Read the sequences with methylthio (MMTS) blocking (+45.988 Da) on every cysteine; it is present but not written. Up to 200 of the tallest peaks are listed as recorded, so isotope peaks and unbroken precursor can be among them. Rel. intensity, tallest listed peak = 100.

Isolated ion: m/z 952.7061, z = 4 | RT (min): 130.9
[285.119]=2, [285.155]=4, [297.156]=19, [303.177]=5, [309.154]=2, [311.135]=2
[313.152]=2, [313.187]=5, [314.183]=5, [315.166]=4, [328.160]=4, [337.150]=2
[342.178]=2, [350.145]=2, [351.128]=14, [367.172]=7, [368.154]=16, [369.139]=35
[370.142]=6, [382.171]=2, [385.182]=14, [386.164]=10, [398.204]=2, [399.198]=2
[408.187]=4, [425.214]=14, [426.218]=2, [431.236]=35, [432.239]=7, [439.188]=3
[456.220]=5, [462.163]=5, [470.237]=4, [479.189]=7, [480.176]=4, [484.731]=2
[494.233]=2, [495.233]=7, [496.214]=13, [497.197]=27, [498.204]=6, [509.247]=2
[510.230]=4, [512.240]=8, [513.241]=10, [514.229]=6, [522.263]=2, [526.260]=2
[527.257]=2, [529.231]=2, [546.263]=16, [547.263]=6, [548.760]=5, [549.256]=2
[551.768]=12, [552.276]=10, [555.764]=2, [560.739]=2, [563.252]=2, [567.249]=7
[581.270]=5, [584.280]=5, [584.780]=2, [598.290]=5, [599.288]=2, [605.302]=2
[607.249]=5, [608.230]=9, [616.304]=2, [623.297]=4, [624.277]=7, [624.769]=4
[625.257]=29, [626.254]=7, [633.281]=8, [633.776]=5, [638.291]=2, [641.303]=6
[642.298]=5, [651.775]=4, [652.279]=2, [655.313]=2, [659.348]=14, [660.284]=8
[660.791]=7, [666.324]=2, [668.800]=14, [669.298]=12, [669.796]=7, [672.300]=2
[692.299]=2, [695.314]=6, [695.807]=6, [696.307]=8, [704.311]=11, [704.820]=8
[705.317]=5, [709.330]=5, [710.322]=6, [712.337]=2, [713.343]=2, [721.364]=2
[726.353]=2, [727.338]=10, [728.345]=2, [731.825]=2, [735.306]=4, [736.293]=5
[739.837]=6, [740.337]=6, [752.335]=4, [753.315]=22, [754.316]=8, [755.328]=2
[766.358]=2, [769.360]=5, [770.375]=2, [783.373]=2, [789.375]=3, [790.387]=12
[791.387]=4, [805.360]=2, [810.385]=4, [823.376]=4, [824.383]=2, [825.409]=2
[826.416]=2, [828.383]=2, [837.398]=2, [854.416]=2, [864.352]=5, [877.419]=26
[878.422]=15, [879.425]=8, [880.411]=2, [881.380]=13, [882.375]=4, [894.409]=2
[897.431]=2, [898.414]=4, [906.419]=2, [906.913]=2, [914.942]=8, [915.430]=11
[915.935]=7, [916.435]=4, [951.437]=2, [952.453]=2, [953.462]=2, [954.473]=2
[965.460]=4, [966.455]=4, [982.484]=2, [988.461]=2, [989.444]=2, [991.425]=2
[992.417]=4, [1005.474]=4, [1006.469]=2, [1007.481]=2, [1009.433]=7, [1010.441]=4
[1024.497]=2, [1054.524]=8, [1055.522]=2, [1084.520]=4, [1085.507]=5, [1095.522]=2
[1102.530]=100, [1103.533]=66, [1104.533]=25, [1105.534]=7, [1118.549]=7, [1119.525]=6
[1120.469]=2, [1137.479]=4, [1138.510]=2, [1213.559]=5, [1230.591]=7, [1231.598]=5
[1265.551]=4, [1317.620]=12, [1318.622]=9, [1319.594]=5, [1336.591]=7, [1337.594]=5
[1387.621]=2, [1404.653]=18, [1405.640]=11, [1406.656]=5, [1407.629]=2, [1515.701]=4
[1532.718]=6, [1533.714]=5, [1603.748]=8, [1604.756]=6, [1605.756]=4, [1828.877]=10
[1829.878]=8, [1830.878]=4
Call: QEQQQQQQQQAAAVAAAATPQAQSSQPQSMLDQQR - secure, 99%
Chemical formula: C153H251N53O59S | Matched intensity: 62% | Bonds covered: 17 of 34 | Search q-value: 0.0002 | Measured neutral mass: 3806.795 Da | Residues whose order the peaks leave open: Q1-Q3, Q5-A18, P20-Q21, Q34-R35
Peak annotations: [(303.177, "y2"), (431.236, "y3"), (546.263, "y4"), (659.348, "y5"), (790.387, "y6"), (877.419, "y7"), (1005.474, "y8"), (1102.530, "y9"), (551.768, "y9 2+"), (1230.591, "y10"), (1317.620, "y11"), (1404.653, "y12"), (1532.718, "y13"), (1603.748, "y14"), (1828.877, "y16"), (914.942, "y16 2+"), (965.460, "y17 2+"), (386.164, "b3"), (514.229, "b4"), (529.231, "y4-NH3"), (988.461, "y8-NH3"), (494.233, "y8-H2O 2+"), (1084.520, "y9-H2O"), (1085.507, "y9-NH3"), (1213.559, "y10-NH3"), (1387.621, "y12-NH3"), (1515.701, "y13-NH3"), (906.419, "y16-NH3 2+"), (368.154, "b3-H2O"), (369.139, "b3-NH3"), (496.214, "b4-H2O"), (497.197, "b4-NH3"), (624.277, "b5-H2O"), (625.257, "b5-NH3"), (752.335, "b6-H2O"), (753.315, "b6-NH3"), (881.380, "b7-NH3"), (1009.433, "b8-NH3"), (1137.479, "b9-NH3"), (1265.551, "b10-NH3"), (1336.591, "b11-NH3"), (1407.629, "b12-NH3"), (285.155, "internal AAAA"), (297.156, "internal PQA"), (313.152, "internal SQP"), (313.187, "internal AAAV"), (315.166, "internal AAAT"), (328.160, "internal QQA"), (342.178, "internal QAAA"), (385.182, "internal QQQ"), (398.204, "internal ATPQ"), (399.198, "internal QQAA"), (425.214, "internal PQAQ"), (456.220, "internal QQQA"), (513.241, "internal QQQQ"), (672.300, "internal PQSMLD"), (370.142, "b3-NH3 iso1"), (426.218, "internal PQAQ iso1"), (432.239, "y3 iso1"), (498.204, "b4-NH3 iso1"), (547.263, "y4 iso1"), (754.316, "b6-NH3 iso1"), (791.387, "y6 iso1"), (878.422, "y7 iso1"), (879.425, "y7 iso2"), (906.913, "y16-NH3 2+ iso1"), (1006.469, "y8 iso1"), (1007.481, "y8 iso2"), (1010.441, "b8-NH3 iso1"), (1103.533, "y9 iso1"), (1104.533, "y9 iso2"), (1105.534, "y9 iso3"), (1231.598, "y10 iso1"), (1318.622, "y11 iso1"), (1337.594, "b11-NH3 iso1"), (1533.714, "y13 iso1"), (1604.756, "y14 iso1"), (1605.756, "y14 iso2"), (1829.878, "y16 iso1"), (1830.878, "y16 iso2")]

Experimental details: This sample is of Homo sapiens origin. The sample: strain: MV4-11; material: nuclear extract of leukemia cells; treatment: anti-BRD4 pull-down; extract: BRD4 immunopurification, on-bead digest. Protein cleavage by trypsin. Note that the data were acquired on Q Exactive with HCD fragmentation.